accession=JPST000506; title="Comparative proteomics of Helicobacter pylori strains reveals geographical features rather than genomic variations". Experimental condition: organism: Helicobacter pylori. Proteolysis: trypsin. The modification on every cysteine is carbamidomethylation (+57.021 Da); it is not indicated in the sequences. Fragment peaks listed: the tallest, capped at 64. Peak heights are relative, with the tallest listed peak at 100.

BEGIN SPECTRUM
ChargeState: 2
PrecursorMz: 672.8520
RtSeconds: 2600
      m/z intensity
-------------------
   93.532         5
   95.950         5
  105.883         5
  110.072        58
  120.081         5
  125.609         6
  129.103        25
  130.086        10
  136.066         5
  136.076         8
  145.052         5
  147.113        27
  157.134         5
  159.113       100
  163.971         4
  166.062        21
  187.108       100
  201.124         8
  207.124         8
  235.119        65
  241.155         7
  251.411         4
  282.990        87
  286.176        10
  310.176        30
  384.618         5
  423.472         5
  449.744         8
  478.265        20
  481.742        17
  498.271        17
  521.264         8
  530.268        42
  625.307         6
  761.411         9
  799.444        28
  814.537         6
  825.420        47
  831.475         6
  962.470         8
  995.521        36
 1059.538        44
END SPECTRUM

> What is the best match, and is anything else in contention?
SVVPHSIM[+15.9949]PAYK
Est. probability: 0.98

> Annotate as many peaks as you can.
110.072 is Imm-H, 129.103 is y(1)-H2O, 130.086 is y(1)-NH3, 136.076 is Imm-Y, 147.113 is y(1), 159.113 is a(2), 187.108 is b(2), 201.124 is int SI, 207.124 is int PH-CO, 235.119 is int PH, 286.176 is b(3), 310.176 is y(2), 449.744 is y(8)-CH4SO^2+, 478.265 is y(4), 481.742 is y(8)^2+, 498.271 is y(9)-CH4SO^2+, 521.264 is y(9)-H2O^2+, 530.268 is y(9)^2+, 625.307 is y(5), 825.420 is y(7), 962.470 is y(8), 1059.538 is y(9)

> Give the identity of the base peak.
At m/z 159.113 the ion is a(2), which denotes the first 2 residues (SV), charge 1+, minus CO.

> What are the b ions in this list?
b2 and b3.

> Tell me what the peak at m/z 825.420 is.
m/z 825.420 is identified as y(7), representing the last 7 residues (SIMPAYK), charge 1+.

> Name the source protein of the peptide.
Cytochrome-c oxidase, cbb3-type subunit II (ccoO, A0A496JFL0, Helicobacter pylori), residues 126 to 137 (other genes whose proteins hold it: 8).